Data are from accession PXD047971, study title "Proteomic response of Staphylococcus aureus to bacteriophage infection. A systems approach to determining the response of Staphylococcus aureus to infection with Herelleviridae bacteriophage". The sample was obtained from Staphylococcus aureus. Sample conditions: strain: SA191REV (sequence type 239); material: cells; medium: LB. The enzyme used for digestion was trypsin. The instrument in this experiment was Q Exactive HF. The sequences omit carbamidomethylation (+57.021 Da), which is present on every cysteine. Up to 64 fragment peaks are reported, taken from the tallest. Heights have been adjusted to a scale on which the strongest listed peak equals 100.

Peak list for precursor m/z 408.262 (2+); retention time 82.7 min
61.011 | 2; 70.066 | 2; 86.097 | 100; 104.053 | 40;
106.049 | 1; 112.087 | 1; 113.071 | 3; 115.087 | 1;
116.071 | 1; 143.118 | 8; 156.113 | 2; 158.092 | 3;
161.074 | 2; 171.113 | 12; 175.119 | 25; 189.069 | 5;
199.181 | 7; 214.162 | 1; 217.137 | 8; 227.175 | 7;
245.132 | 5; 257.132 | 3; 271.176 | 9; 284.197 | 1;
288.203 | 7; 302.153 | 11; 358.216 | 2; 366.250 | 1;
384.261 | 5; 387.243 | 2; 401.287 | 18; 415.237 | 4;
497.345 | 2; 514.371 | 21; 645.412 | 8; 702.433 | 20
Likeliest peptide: IGMLILR, probability 0.85 / LGMLLIR, probability 0.10
Theoretical neutral mass: 814.5099 Da; Matched intensity: 94%; Cleavages seen: 6 of 6; Neutral mass: 814.509 Da; Residues whose order the peaks leave open: none
What each peak is for the first candidate:
imm L/I 86.097
imm M 104.053
imm R-NH3 112.087
a2+ 143.118
y1-NH3+ 158.092
internal-GM-CO 161.074
b2+ 171.113
y1+ 175.119
internal-GM 189.069
internal-LI-CO 199.181
internal-ML-CO 217.137
internal-LI 227.175
internal-ML 245.132
y2-NH3+ 271.176
y2+ 288.203
b3+ 302.153
internal-MLI 358.216
y3-NH3+ 384.261
a4+ 387.243
y3+ 401.287
b4+ 415.237
y4-NH3+ 497.345
y4+ 514.371
y5+ 645.412
y6+ 702.433